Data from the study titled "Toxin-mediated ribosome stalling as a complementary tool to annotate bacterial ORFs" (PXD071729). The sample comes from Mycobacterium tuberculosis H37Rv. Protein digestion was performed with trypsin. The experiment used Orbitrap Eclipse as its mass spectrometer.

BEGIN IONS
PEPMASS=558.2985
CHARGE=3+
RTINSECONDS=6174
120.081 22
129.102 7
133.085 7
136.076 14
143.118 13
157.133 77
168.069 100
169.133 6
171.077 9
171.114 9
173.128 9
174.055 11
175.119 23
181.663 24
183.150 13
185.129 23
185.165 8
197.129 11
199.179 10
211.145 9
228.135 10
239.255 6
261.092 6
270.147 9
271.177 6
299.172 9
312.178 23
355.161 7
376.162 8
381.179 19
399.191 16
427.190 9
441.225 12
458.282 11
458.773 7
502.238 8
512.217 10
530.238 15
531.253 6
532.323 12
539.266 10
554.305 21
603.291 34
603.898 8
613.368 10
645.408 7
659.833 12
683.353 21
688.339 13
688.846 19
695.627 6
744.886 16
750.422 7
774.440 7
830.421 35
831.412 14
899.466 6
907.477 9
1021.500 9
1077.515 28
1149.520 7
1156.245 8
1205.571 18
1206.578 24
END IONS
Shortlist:
1. AILGIGAGW(+3.99)FELEHR (highly likely)
Modified residues: oxidation to kynurenine on W9
Formula: C77H117N21O21
Theoretical neutral mass: 1671.8733 Da
Matched intensity: 50%
Protein: Possible oxidoreductase (Rv1855c, P95159)
Explained peaks:
mz,ion
157.133,a2
830.421,y6
603.291,y10²⁺
1077.515,y8
1206.578,y10 M+1
185.129,b2
175.119,y1
312.178,y2
120.081,imm. F
683.353,y5
554.305,y4
688.846,y12²⁺ M+1
1205.571,y10
744.886,y13²⁺
143.118,int. LG-CO
688.339,y12²⁺
441.225,y3
659.833,y11²⁺
539.266,y8²⁺
228.135,int. GIG
171.114,int. LG
299.172,int. GIGA
502.238,y7-NH3²⁺
376.162,int. GAGW(+3.99)